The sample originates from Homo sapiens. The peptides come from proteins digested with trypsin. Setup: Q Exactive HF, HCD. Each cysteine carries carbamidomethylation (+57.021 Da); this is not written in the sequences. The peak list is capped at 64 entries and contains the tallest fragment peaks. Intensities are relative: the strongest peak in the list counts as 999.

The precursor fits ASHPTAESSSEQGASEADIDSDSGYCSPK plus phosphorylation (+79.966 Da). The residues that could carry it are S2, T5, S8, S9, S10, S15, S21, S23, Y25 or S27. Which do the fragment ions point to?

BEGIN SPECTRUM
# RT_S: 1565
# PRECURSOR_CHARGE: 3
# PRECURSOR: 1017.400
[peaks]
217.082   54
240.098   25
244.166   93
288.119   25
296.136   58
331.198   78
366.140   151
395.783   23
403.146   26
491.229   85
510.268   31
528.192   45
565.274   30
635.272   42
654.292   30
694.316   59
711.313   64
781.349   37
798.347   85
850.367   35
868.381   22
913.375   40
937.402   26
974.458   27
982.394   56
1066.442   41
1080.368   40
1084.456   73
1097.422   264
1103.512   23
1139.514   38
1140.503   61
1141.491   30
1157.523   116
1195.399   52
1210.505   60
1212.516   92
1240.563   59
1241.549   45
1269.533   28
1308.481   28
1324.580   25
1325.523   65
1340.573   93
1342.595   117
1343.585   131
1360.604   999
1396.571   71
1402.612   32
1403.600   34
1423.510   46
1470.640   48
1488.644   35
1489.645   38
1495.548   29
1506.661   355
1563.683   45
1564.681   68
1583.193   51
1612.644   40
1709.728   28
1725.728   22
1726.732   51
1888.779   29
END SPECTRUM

Agreement with y7 at 798.347 and y8 at 913.375 is found for S21 but not for S23. y6 at 711.313, y7 at 798.347 and y8 at 913.375 will fit S21 but will not fit Y25. The modification must be on S21, not on S15, to fit y9 at 1080.368, y10 at 1195.399 and y12 at 1423.510. S21 bears the modification, and the peptide is ASHPTAESSSEQGASEADIDS[Phospho]DSGYCSPK.

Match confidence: very high, 99%
Assignments: y2 244.166, int AES 288.119, b3 296.136, y3 331.198, int SEAD 403.146, y4 491.229, b6 565.274, b13++ 635.272, y5 654.292, b7 694.316, y6 711.313, b8 781.349, y7 798.347, b9-H2O 850.367, b9 868.381, y8 913.375, b10-H2O 937.402, y9-H3PO4 982.394, b11-H2O 1066.442, y9 1080.368, b11 1084.456, y10-H3PO4 1097.422, y10 1195.399, y11-H3PO4 1210.505, b12 1212.516, a13 1241.549, b13 1269.533, y11 1308.481, y12-H3PO4 1325.523, b14 1340.573, y13-H3PO4 1396.571, y12 1423.510, y15-H3PO4 1612.644